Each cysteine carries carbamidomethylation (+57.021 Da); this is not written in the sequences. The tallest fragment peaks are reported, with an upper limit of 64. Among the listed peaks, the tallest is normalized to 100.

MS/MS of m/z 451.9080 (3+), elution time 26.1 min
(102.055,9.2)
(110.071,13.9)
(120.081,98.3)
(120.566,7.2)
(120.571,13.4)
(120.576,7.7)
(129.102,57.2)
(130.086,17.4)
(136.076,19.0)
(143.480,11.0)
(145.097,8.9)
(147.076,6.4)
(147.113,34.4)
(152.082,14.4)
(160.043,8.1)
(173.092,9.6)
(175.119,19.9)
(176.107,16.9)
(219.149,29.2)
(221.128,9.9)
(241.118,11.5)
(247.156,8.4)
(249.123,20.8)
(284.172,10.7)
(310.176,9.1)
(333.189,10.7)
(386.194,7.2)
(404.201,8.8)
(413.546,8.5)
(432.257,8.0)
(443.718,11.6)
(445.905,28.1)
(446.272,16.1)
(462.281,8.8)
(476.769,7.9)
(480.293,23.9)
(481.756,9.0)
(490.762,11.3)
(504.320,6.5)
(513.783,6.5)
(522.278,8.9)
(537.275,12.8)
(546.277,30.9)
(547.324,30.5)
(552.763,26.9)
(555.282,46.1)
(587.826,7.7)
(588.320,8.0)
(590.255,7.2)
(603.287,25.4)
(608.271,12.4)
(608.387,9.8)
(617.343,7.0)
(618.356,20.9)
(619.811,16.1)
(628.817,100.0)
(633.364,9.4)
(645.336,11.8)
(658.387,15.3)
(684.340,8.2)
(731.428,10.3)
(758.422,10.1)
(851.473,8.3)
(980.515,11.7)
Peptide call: [Acetyl]-HLEGEKATLSAR (0.85)
Modified residues: acetylation on the N-terminus; Chemical formula: C57H96N18O20; Precursor mass error: -2.0 ppm; Matched intensity: 22%; Measured neutral mass: 1352.702 Da
What each peak is: 546.28 is b10-NH3++; 547.32 is y5+; 445.91 is parent-H2O+++; 618.36 is y6+; 175.12 is y1+; 446.27 is y4+; 152.08 is a1+; 110.07 is immonium H; 608.27 is b5+; 333.19 is y3+; 102.06 is immonium E; 522.28 is y10-H2O++; 404.20 is b7++; 587.83 is y11++; 590.26 is b5-H2O+

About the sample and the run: Organism: Caenorhabditis elegans. The sample: treatment: BS3 cross-linking; dose: 0.5 mM BS3; extract: in-gel trypsin digest of cross-linked bands. Digestion was done with trypsin. The data come from Orbitrap Ascend.